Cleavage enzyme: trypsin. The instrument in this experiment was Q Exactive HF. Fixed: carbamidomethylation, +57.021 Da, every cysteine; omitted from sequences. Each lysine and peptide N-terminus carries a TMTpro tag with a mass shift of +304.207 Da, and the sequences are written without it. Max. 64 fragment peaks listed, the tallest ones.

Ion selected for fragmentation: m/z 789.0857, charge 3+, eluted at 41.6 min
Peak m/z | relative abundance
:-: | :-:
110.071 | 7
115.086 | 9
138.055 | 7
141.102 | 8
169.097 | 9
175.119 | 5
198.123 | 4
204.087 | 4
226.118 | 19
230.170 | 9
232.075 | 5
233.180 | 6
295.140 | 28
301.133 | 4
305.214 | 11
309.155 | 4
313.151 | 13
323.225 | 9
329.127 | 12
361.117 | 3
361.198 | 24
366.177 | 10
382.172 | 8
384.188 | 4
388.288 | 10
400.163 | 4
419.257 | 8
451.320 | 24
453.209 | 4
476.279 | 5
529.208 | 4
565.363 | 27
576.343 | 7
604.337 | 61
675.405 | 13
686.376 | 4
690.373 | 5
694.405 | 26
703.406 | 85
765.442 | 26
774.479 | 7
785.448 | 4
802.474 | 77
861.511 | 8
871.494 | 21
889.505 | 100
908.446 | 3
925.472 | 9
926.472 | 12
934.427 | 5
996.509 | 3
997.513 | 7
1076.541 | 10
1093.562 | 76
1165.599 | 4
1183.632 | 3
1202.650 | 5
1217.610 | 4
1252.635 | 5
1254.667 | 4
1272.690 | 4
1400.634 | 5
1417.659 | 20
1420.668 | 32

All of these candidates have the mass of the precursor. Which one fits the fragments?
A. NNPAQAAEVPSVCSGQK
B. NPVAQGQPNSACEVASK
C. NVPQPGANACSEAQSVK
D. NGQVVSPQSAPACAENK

Option D, NGQVVSPQSAPACAENK. A count of matched b and y ions gives 2 for A, 5 for B, 2 for C and 14 for D.

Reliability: 99%
Assigned peaks: 451.320 is y1 +K, 565.363 is y2 +N, 694.405 is y3 +E, 765.442 is y4 +A, 925.472 is y5 +C, 996.509 is y6 +A, 1093.562 is y7 +P, 419.257 is b1 +N, 476.279 is b2 +G, 604.337 is b3 +Q, 703.406 is b4 +V, 802.474 is b5 +V, 889.505 is b6 +S, 1272.690 is b10, 908.446 is y5-NH3, 1076.541 is y7-NH3, 686.376 is b4-NH3, 785.448 is b5-NH3, 871.494 is b6-H2O, 1183.632 is b9-H2O, 1254.667 is b10-H2O, 576.343 is a3, 774.479 is a5, 861.511 is a6, 141.102 is int AP-CO, 169.097 is int AP, 198.123 is int PQ-CO, 226.118 is int PQ, 232.075 is int AC, 295.140 is int SPQ-H2O, 313.151 is int SPQ, 329.127 is int PAC, 361.117 is int CAE, 384.188 is int PQSA, 400.163 is int APAC, 529.208 is int PACAE, 305.214 is cleaved tag